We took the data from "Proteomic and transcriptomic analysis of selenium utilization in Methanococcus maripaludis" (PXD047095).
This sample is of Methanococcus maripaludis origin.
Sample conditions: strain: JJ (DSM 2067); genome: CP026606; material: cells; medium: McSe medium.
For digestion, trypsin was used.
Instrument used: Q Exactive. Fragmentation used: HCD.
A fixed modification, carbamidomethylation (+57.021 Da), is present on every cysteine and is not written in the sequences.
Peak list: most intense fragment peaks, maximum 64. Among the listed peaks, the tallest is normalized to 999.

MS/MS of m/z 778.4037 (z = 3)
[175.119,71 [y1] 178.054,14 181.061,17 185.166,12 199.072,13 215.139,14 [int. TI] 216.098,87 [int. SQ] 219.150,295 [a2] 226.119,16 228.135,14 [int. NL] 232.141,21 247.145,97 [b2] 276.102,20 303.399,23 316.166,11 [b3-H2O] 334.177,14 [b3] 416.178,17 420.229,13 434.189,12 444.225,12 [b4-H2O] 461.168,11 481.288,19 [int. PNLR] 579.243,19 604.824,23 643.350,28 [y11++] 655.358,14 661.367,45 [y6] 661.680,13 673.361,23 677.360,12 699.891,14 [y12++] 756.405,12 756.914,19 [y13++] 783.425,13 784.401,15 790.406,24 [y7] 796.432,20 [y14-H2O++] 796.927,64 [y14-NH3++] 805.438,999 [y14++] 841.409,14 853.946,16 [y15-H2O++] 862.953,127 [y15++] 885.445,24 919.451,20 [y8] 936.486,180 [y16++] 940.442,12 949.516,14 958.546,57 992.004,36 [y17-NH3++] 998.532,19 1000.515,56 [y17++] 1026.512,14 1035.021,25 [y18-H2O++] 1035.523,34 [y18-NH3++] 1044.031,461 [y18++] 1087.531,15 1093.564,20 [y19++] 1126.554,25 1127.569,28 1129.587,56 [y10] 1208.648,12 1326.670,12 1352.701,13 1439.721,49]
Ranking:
1. FVSQFDPNLRPIEEGTITNR | confident, 99%
Modifications: none
Formula: C103H161N29O33
Calculated mass: 2332.1812 Da
Matched intensity: 82%
Precursor neutral mass: 2332.189 Da
Order taken from the database: P11-I12, G15-N19